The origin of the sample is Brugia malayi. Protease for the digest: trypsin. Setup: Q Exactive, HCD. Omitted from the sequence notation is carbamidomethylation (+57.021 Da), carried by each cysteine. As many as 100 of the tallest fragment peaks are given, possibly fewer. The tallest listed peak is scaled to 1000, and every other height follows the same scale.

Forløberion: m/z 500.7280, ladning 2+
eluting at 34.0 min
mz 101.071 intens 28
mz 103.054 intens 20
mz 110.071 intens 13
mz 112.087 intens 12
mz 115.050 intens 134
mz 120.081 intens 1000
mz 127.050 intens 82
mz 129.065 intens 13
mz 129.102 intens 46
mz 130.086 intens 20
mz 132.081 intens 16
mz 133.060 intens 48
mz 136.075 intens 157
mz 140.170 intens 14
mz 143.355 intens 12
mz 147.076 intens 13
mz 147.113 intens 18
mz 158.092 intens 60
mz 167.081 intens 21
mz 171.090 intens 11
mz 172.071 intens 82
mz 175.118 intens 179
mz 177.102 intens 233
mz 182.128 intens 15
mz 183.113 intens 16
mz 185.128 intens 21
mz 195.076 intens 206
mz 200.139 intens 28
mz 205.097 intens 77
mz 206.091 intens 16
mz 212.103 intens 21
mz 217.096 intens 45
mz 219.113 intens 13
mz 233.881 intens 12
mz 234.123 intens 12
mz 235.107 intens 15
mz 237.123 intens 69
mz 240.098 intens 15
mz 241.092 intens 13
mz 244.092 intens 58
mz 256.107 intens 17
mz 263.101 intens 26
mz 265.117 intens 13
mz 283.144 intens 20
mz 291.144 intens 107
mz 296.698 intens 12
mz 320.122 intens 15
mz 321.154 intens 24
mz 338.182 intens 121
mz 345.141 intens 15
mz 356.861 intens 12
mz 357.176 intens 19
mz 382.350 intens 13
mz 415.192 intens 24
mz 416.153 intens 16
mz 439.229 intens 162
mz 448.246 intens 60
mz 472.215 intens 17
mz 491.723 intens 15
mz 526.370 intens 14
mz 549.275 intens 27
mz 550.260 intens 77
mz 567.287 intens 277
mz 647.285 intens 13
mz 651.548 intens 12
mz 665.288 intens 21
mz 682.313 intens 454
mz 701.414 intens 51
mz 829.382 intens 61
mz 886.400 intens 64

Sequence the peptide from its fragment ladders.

The precursor is at m/z 500.7280, its charge is 2+, and its neutral mass is 999.441 Da.

For the y series, read from the C-terminus and start from water plus a proton (19.018):
y1 175.118: +156.100 = R
y2 338.182: +163.064 = Y
y3 439.229: +101.047 = T
y4 567.287: +128.058 = Q
y5 682.313: +115.026 = D
y6 829.382: +147.069 = F
y7 886.400: +57.018 = G
Spacing between the final y ion and MH+: 114.05 = a gap consistent with N, or G + G

Reading the b ions from the N-terminus, with a proton (1.007) as the start:
b 115.050: +114.043 = a gap consistent with N, or G + G
b 172.071: +57.021 = G

The steps fix [gap 114.043]GFDQTYR, where a mass stands for residues that they leave open.

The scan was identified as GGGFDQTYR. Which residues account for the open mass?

Gap 114.043 -> GG (114.043)
Peptide mass: 999.441 Da (calculated).

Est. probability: 99%
Fragment ions: 175.118 y(1), 338.182 y(2), 439.229 y(3), 567.287 y(4), 682.313 y(5), 829.382 y(6), 415.192 y(6) 2+, 886.400 y(7), 472.215 y(8) 2+, 115.050 b(2), 172.071 b(3), 158.092 y(1)-NH3, 321.154 y(2)-NH3, 549.275 y(4)-H2O, 550.260 y(4)-NH3, 665.288 y(5)-NH3, 416.153 b(5)-H2O, 491.723 prec-H2O 2+, 177.102 internal GF-CO, 205.097 internal GF, 235.107 internal FD-CO, 237.123 internal TY-CO, 244.092 internal DQ, 263.101 internal FD, 265.117 internal TY, 320.122 internal GFD, 345.141 internal DQT, 101.071 immonium Q, 112.087 immonium R-NH3, 120.081 immonium F, 136.075 immonium Y